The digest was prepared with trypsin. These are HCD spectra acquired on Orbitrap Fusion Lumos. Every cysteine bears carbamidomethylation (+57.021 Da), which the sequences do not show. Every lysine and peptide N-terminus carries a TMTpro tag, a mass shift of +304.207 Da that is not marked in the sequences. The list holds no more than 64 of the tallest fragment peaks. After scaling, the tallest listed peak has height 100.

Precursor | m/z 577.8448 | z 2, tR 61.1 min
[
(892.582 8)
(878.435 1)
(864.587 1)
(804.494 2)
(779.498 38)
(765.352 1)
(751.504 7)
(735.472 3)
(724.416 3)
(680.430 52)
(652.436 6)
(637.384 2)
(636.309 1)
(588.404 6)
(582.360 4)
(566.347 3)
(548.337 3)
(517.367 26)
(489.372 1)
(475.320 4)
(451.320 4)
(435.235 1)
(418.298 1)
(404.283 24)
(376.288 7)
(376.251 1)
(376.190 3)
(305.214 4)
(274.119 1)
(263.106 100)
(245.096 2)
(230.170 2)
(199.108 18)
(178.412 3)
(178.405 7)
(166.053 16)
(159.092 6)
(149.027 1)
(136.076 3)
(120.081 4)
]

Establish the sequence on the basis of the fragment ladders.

For the precursor at m/z 577.8448 in charge state 2+, the neutral mass is 1153.675 Da.

y ladder as read from the C-terminus, with water plus a proton (19.018) as the base:
y1 166.053: +147.035 = M(+15.99)
y2 263.106: +97.053 = P
y3 376.190: +113.084 = L/I
Delta (MH+ - last y): 778.49 = a gap that this step does not resolve

b series | from N-terminus | start H+ (1.007):
b1 404.283: +403.276 = V with the terminal +304.21
b2 517.367: +113.084 = L/I
b3 680.430: +163.063 = Y
b4 779.498: +99.068 = V
b5 892.582: +113.084 = L/I
From the end of the b ladder to the whole peptide (MH+, less water): 244.09 = maybe M(+15.99) + P; order not shown

Matched to VIYVLPM(+15.99), 1153.674 Da calc. Telling L from I takes more than these masses.

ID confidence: 99%
Peaks accounted for: 166.053 y1, 263.106 y2, 376.190 y3, 404.283 b1, 517.367 b2, 680.430 b3, 779.498 b4, 892.582 b5, 199.108 y2-CH4SO, 245.096 y2-H2O, 376.288 a1, 489.372 a2, 652.436 a3, 751.504 a4, 864.587 a5, 136.076 imm. Y, 305.214 tag ion